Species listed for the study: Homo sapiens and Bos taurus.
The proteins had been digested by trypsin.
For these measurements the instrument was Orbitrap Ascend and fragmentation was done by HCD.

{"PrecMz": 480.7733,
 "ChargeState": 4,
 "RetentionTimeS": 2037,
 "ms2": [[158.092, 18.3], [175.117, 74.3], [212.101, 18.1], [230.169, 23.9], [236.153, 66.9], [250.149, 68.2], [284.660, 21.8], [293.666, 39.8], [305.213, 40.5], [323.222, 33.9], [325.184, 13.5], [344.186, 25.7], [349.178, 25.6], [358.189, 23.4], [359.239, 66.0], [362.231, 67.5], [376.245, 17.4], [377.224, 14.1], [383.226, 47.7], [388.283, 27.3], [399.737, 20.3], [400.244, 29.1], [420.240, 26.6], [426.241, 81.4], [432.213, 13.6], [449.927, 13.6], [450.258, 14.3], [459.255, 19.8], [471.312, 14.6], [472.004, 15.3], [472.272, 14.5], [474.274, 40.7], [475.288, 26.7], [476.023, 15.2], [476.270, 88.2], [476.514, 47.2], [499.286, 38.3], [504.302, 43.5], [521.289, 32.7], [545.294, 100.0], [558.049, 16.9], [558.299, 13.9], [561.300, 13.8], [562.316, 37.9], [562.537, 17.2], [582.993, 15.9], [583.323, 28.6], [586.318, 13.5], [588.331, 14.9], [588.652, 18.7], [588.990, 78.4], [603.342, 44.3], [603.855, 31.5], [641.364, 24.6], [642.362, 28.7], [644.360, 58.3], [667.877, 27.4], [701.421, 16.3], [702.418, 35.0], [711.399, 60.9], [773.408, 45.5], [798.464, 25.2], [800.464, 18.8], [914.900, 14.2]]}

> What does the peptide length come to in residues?
It has 12 residues.

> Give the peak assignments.
m/z 175.12: y1
m/z 359.24: y3
m/z 474.27: y4
m/z 545.29: y5
m/z 644.36: y6
m/z 773.41: y7
m/z 667.88: y9 2+
m/z 711.40: y10 2+
m/z 362.23: b1
m/z 499.29: b2
m/z 250.15: b2 2+
m/z 586.32: b3
m/z 293.67: b3 2+
m/z 358.19: b4 2+
m/z 383.23: b5 3+
m/z 426.24: b6 3+
m/z 459.26: b7 3+
m/z 521.29: b9 3+
m/z 158.09: y1-NH3
m/z 284.66: b3-H2O 2+
m/z 349.18: b4-H2O 2+
m/z 476.27: p-H2O 4+
m/z 476.51: p-NH3 4+
m/z 305.21: tag ion

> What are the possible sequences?
#1 [TMTpro]-GHSEK[TMTpro]EVADAIR - high, 99%

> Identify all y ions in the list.
y1, y3, y4, y5, y6, y7, y9 and y10.